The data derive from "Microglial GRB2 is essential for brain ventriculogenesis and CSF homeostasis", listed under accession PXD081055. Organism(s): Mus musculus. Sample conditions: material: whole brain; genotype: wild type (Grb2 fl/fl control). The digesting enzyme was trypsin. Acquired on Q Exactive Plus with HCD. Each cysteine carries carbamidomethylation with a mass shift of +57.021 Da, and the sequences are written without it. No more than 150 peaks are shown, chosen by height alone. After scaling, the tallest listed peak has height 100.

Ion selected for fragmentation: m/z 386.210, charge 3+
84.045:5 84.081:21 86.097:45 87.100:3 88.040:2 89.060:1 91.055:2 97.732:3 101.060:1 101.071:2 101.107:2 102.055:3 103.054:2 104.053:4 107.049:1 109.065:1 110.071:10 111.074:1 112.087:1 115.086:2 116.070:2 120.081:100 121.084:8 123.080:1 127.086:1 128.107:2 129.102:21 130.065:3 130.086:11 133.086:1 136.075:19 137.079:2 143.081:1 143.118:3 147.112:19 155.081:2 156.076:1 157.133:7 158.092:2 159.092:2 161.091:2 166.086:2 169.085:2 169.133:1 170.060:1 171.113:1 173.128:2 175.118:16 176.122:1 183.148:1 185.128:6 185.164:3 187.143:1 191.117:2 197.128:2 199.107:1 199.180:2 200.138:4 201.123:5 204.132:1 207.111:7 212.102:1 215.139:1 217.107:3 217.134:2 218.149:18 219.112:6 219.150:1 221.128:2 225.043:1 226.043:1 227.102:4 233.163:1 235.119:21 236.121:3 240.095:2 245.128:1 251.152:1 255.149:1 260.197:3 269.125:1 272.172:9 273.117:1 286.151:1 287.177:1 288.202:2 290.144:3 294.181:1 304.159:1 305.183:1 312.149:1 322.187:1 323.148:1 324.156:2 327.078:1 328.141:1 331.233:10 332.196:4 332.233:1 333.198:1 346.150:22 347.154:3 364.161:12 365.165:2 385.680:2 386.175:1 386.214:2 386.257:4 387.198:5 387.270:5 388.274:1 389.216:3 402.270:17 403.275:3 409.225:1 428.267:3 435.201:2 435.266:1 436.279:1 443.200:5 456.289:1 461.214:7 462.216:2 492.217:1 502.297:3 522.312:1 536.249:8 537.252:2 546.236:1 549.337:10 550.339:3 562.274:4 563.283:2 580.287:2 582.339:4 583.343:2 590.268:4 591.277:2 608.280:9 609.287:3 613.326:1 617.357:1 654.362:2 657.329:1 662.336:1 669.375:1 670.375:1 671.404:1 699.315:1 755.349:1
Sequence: HPEPFFALAK
Estimated confidence: 0.99
Alternatives: n/a
Formula: C57H81N13O13
Monoisotopic mass: 1155.6077 Da
Intensity explained: 69%
Bond coverage: 8 of 9
Protein: NAD-dependent protein deacetylase sirtuin-2 (Sirt2, Q8VDQ8)
Species: Mus musculus
Neutral mass: 1155.608 Da
Ion assignments:
84.045: imm(E-H2O)
84.081: imm(K-NH3)
86.097: imm(L/I)
87.100: imm(L/I) isotope
101.107: imm(K)
102.055: imm(E)
110.071: imm(H)
111.074: imm(H) isotope
120.081: imm(F)
121.084: imm(F) isotope
129.102: y1-H2O
130.086: y1-NH3
147.112: y1
157.133: int. AL-CO
185.128: int. AL
191.117: int. FA-CO
199.107: int. PE-CO
200.138: y2-H2O
201.123: y2-NH3
217.107: b2-H2O
217.134: int. PF-CO
218.149: y2
219.112: int. FA
227.102: int. PE
235.119: b2
236.121: b2 isotope
245.128: int. PF
324.156: int. PEP
331.233: y3
332.196: int. FAL
332.233: y3 isotope
333.198: int. FAL isotope
346.150: b3-H2O
347.154: b3-H2O isotope
364.161: b3
365.165: b3 isotope
402.270: y4
403.275: y4 isotope
443.200: b4-H2O
461.214: b4
462.216: b4 isotope
549.337: y5
550.339: y5 isotope
580.287: a5
590.268: b5-H2O
591.277: b5-H2O isotope
608.280: b5
609.287: b5 isotope
755.349: b6